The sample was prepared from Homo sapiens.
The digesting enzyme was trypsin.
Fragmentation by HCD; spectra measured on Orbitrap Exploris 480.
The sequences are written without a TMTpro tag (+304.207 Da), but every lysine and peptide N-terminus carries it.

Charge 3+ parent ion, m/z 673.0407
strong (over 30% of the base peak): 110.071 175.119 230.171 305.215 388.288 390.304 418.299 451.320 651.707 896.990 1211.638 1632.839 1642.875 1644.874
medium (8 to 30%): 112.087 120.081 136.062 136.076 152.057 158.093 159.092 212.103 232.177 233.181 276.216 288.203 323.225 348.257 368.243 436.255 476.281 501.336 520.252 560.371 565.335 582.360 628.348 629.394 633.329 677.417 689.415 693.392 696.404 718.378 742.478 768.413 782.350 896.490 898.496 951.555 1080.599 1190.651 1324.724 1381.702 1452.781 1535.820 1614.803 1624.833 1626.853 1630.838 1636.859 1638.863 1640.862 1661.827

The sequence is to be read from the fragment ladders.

Precursor record: m/z 673.0407 | charge 3+ | neutral mass 2016.100 Da.

Beginning at water plus a proton (19.018), read the y ions from the C-terminus:
y1 175.119: +156.101 = R
y ion 951.555: +776.436 = a gap (residues unknown)
y ion 1080.599: +129.044 = E
y ion 1211.638: +131.039 = M
y ion 1324.724: +113.086 = L/I
y ion 1452.781: +128.057 = Q
From the final y ion to the whole peptide (MH+): 564.33 = a gap (could be L/I + M(+15.99), or P + Y, after taking off the terminal +304.21, in either order)

b ions in order from the N-terminus, measured from a proton (1.007):
b1 418.299: +417.292 = L/I with the terminal +304.21
b2 565.335: +147.036 = M(+15.99)
b3 693.392: +128.057 = Q

These steps get as far as LM[Oxidation]QLME{776.436}R, leaving the gaps open. Read L as L or I.

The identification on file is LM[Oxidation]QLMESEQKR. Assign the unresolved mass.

776.436 Da is SEQK[TMTpro], whose residues add up to 776.435.
Peptide mass: 2016.099 Da (calculated).

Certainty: 0.99
Labelled peaks:
175.119	y1+
305.215	tag ion
418.299	b1+
390.304	a1+
651.707	p-CH4SO+++
1211.638	y7+
1535.820	y10-CH4SO+
629.394	b3-CH4SO+
1080.599	y6+
112.087	immonium R-NH3
951.555	y5+
742.478	b4-CH4SO+
1324.724	y8+
565.335	b2+
693.392	b3+
501.336	b2-CH4SO+
158.093	y1-NH3+
476.281	y5++
1452.781	y9+
368.243	y3++
718.378	y9-NH3++